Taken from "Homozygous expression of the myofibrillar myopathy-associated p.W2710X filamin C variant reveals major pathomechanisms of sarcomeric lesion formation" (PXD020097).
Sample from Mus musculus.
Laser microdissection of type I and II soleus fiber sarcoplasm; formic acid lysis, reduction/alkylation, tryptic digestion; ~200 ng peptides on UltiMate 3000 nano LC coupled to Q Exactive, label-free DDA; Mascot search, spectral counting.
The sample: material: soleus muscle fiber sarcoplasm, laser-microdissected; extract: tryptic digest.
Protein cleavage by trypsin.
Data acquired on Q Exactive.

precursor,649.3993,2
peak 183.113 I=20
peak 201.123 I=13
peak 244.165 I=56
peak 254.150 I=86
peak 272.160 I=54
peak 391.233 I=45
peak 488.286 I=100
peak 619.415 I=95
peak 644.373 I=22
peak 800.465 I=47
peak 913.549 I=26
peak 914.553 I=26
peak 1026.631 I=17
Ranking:
#1 LSAIIK[Formyl]GVPFPK (0.90)
Modified residues: formylation on K6
Error: +2.7 ppm
Cleavages seen: 8 of 11
Source protein: Titin (Ttn, A2ASS6)
Protein positions: 19027-19038
Taxon: Mus musculus
Order not fixed by the main ion series: L1-S2, G7-V8, P11-K12
Ions assigned:
peak 183.113 I=20 b2-H2O
peak 201.123 I=13 b2
peak 244.165 I=56 y2
peak 254.150 I=86 b3-H2O
peak 272.160 I=54 b3
peak 391.233 I=45 y3
peak 488.286 I=100 y4
peak 619.415 I=95 n/a
peak 644.373 I=22 y6
peak 800.465 I=47 y7
peak 913.549 I=26 y8
peak 914.553 I=26 y8 13C
peak 1026.631 I=17 y9